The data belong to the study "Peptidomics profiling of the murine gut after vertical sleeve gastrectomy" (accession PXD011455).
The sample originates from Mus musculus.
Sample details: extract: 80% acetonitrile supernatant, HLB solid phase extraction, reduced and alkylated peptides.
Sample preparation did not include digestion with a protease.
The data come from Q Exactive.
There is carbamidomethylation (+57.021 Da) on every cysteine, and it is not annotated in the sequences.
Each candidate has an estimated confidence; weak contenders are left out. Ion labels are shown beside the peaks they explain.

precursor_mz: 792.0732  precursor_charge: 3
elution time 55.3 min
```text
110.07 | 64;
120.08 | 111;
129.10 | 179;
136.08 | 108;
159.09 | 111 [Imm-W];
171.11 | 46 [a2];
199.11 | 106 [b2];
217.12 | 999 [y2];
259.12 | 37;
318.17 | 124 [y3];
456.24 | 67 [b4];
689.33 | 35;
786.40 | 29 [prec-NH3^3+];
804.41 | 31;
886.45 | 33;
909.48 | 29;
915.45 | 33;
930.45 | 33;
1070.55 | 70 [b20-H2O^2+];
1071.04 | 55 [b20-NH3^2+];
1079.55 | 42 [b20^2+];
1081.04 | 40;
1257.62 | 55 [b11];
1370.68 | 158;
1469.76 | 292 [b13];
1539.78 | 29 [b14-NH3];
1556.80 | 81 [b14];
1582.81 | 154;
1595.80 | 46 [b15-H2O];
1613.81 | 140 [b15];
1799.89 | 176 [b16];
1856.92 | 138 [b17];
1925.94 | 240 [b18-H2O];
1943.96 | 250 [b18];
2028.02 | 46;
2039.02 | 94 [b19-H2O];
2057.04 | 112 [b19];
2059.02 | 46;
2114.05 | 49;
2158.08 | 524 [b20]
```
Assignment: PTKEPKLDSTCLVSGWGSITPT, 95%
Mods: only the fixed ones
Chemical formula: C104H168N26O35S
Theoretical neutral mass: 2373.1886 Da
Intensity explained: 76%
Bond coverage: 11 of 21
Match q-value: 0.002
From protein: Kallikrein 1-related peptidase b16 (Klk1b16, P04071)
Location: 142-163
Taxon: Mus musculus
Precursor neutral mass: 2373.198 Da